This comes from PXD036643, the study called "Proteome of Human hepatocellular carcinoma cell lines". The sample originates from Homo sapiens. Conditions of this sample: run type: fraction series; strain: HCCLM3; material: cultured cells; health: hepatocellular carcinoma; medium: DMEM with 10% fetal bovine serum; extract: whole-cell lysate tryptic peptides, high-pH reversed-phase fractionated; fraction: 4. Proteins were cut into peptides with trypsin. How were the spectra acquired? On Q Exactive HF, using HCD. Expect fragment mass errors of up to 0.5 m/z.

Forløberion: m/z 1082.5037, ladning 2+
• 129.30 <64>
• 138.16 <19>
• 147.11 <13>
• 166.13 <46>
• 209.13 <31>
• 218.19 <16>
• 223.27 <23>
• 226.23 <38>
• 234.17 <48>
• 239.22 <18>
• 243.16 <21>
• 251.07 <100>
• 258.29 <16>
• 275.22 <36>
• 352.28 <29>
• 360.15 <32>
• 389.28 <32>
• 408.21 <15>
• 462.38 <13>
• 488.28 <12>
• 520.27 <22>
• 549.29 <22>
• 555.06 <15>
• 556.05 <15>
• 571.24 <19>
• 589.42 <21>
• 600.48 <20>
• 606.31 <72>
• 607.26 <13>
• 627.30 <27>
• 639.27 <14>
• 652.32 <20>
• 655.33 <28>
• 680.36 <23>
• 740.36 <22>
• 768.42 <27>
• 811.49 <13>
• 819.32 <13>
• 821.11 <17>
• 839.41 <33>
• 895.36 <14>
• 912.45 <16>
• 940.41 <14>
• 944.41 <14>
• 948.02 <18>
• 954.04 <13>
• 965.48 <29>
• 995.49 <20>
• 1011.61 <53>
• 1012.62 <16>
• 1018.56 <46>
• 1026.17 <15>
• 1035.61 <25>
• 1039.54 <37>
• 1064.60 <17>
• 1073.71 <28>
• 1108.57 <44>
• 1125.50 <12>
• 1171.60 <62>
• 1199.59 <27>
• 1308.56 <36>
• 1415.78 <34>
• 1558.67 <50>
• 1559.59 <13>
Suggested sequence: IHTGDRPYVC[Carbamidomethyl]PFDGC[Carbamidomethyl]NKK (prob. 0.99)
Modifications: carbamidomethylation on C10 and carbamidomethylation on C15
Theoretical neutral mass: 2162.9990 Da
Backbone bonds with an ion: 13 of 17
Observed mass: 2162.993 Da
Order taken from the database: G4-D5, P7-Y8, P11-D13
Fragment assignments: y1 147.11, y2 275.22, y3 389.28, y4 549.29, y5 606.31, y8 965.48, y9 1125.50, y13²⁺ 821.11, y17²⁺ 1026.17, b2 251.07, b3 352.28, b6 680.36, b8 940.41, b9 1039.54, b9²⁺ 520.27, b10 1199.59, b10²⁺ 600.48, b13 1558.67, y2-NH3 258.29, a2 223.27, a6 652.32, a8 912.45, parent-H2O²⁺ 1073.71, y5 iso1 607.26, b13 iso1 1559.59